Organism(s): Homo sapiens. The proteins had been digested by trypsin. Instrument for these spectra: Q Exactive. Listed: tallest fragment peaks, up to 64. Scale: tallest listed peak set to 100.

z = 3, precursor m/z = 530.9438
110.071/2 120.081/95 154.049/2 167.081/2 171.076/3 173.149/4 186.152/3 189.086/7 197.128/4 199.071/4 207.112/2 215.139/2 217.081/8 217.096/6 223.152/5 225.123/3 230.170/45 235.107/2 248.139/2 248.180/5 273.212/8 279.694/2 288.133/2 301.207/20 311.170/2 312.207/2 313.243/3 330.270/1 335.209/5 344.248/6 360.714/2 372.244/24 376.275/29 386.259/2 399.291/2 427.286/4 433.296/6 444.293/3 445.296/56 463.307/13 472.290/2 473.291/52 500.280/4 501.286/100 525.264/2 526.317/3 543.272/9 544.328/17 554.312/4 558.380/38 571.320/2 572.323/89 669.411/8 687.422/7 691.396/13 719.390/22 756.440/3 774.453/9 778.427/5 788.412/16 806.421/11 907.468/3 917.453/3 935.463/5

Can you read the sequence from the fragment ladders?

In neutral form, the 3+ precursor at m/z 530.9438 has a mass of 1589.810 Da.

From a start of one proton (1.007), the b ions read from the N-terminal end:
b1 301.207: +300.200 = A with the terminal +229.16
b2 372.244: +71.037 = A
b3 501.286: +129.042 = E
b4 572.323: +71.037 = A
b5 719.390: +147.067 = F
b6 806.421: +87.031 = S
b7 935.463: +129.042 = E
Step from the final b ion to the whole peptide (MH+ - H2O): 637.34 = a stretch that the mass alone does not identify

That gives (+229.16)-AAEAFSE[637.34]; these steps do not settle the rest.

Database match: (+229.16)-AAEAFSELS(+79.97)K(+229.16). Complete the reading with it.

- LS(+79.97)K(+229.16): calculated 637.340, observed 637.34
The peptide's calculated mass is 1589.811 Da.

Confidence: 0.99
Annotated peaks: y1 +K(+229.16) = 376.275, y2 +S(+79.97) = 543.272, b1 +(+229.16)-A = 301.207, b2 +A = 372.244, b3 +E = 501.286, b4 +A = 572.323, b5 +F = 719.390, b6 +S = 806.421, b7 +E = 935.463, y2-H3PO4 = 445.296, y2-H3PO4(2+) = 223.152, y3-H3PO4 = 558.380, y3-H3PO4(2+) = 279.694, y4-H3PO4 = 687.422, y5-H3PO4 = 774.453, b4-H2O = 554.312, b6-H2O = 788.412, b7-H2O = 917.453, a1 = 273.212, a2 = 344.248, a3 = 473.291, a4 = 544.328, a5 = 691.396, a6 = 778.427, a7 = 907.468, precursor-NH3(3+) = 525.264, int. SE-CO = 189.086, int. SE-H2O = 199.071, int. FS-CO = 207.112, int. SE = 217.081, int. FS-H2O = 217.096, int. FS = 235.107, imm. F = 120.081, tag ion = 230.170